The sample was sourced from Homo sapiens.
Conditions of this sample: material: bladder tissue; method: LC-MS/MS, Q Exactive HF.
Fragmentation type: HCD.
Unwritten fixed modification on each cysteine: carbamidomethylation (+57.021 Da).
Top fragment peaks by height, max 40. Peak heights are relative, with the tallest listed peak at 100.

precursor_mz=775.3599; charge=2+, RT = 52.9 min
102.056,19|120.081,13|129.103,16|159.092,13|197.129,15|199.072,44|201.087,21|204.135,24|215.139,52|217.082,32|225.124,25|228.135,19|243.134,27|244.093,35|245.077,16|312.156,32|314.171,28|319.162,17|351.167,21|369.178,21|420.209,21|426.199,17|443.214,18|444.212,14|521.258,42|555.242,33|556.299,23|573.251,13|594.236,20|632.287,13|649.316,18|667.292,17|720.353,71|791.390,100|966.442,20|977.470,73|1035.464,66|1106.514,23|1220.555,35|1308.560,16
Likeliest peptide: Q(deam)SINEWAAQTTDGK [99%]
Formula: C65H100N18O26
Error: -0.2 ppm
Backbone bonds with an ion: 11 of 13
Protein: Serpin H1 (SERPINH1, P50454)
Protein positions: 171-184
Taxon: Homo sapiens
Residues whose order the peaks leave open: Q1-S2, G13-K14
What each peak is: y2+ 204.135 | y3+ 319.162 | y4+ 420.209 | y5+ 521.258 | y6+ 649.316 | y7+ 720.353 | y8+ 791.390 | y9+ 977.470 | y10+ 1106.514 | y11+ 1220.555 | b2+ 217.082 | b4+ 444.212 | b5+ 573.251 | y1-H2O+ 129.103 | y6-NH3+ 632.287 | b2-H2O+ 199.072 | b3-H2O+ 312.156 | b4-H2O+ 426.199 | b5-H2O+ 555.242 | a1+ 102.056 | IN internal 228.135 | NE internal 244.093 | imm(W) 159.092